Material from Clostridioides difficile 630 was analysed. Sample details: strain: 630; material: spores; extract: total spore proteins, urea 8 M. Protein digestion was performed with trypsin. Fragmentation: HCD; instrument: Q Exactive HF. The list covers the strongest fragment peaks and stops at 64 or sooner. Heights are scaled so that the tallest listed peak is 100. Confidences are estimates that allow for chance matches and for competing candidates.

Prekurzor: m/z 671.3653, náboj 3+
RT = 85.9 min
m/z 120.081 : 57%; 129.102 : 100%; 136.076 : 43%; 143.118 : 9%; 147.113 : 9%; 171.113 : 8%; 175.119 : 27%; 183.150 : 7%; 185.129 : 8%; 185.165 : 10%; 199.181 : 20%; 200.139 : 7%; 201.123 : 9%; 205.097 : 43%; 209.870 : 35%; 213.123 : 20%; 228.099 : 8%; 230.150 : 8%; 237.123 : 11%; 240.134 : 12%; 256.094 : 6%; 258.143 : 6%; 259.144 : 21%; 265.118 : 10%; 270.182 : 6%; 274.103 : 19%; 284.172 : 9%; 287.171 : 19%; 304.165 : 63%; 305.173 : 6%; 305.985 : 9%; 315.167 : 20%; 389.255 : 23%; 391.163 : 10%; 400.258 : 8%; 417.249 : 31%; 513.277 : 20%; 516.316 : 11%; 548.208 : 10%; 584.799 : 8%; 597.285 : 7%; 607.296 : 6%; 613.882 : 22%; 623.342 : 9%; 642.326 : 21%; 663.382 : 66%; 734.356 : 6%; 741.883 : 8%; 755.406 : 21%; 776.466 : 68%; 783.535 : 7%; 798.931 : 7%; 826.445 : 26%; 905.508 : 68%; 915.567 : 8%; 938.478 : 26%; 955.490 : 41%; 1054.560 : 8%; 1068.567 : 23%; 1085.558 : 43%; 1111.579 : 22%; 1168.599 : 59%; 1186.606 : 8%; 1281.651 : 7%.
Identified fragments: 120.081 is Imm-F, 129.102 is y1-H2O, 147.113 is y1, 205.097 is b2, 240.134 is int IGS-H2O, 258.143 is int IGS, 270.182 is int GVI, 284.172 is y2, 304.165 is b3, 315.167 is int IGSG, 389.255 is a4, 417.249 is b4, 513.277 is y4, 584.799 is y11++, 642.326 is y5, 741.883 is y15++, 755.406 is y6, 826.445 is y7, 955.490 is y8, 1054.560 is y9, 1111.579 is y10, 1168.599 is y11
Best candidate: FGVIIGSGIGGVEAIETQHK
How sure: 99%
Formula: C90H146N24O28; Calculated mass: 2011.0738 Da; Mass error: +0.1 ppm; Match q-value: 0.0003; Organism: Clostridioides difficile; Order taken from the database: F1-G2, G6-I9, T17-Q18